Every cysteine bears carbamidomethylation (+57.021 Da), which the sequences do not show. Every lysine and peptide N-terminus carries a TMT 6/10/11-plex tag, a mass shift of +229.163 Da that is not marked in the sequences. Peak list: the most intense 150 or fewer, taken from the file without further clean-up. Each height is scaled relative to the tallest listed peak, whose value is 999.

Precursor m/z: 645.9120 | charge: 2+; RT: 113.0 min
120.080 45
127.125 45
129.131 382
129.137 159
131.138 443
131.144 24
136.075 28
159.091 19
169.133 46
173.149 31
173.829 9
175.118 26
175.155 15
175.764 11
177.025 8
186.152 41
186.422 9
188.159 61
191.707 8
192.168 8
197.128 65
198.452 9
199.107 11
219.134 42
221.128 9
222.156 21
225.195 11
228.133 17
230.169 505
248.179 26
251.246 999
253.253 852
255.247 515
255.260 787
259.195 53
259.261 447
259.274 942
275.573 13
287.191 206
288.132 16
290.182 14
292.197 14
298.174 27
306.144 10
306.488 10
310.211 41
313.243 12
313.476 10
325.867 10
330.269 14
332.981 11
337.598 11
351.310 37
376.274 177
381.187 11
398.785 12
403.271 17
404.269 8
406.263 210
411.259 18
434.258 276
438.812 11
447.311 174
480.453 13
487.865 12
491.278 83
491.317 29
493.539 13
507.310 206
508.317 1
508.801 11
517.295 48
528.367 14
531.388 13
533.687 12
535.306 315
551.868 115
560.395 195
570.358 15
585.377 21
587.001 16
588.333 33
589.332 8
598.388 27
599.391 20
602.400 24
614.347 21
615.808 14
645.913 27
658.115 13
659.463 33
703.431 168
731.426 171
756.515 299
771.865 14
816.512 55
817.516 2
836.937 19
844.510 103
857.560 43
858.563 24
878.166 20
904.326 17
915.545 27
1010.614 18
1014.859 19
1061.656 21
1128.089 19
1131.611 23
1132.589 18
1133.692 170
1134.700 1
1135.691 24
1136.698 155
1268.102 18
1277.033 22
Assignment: GFTPVLAK [very high, 99%]
PTMs: only the fixed ones; Monoisotopic mass: 1289.8113 Da; Mass error: -1.4 ppm; Bond coverage: 7 of 7; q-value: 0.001; Protein match: protein-disulfide reductase (MGAL_10B069306, A0A8B6C4N8); Protein positions: 190-197; Precursor neutral mass: 1289.809 Da; Order not fixed by the main ion series: none
Assigned peaks:
120.080 imm(F)
127.125 tag reporter
129.131 tag reporter
129.137 tag reporter
131.138 tag reporter
131.144 tag reporter
230.169 tag ion
259.195 a1
287.191 b1
298.174 TPV internal
310.211 PVL internal
376.274 y1
406.263 a2
411.259 TPVL internal
434.258 b2
447.311 y2
507.310 a3
508.317 a3 13C
517.295 b3-H2O
535.306 b3
560.395 y3
614.347 b4-H2O
645.913 parent++
659.463 y4
703.431 a5
731.426 b5
756.515 y5
816.512 a6
817.516 a6 13C
844.510 b6
857.560 y6
858.563 y6 13C
915.545 b7

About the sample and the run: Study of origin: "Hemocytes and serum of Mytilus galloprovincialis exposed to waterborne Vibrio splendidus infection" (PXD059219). The sample originates from Mytilus galloprovincialis. The sample: run type: fraction series; material: hemocytes; tmt mix: 5 control and 5 Vibrio splendidus infected pools; fraction: high pH fraction 8. The digestion used trypsin. Instrument: LTQ Orbitrap Elite.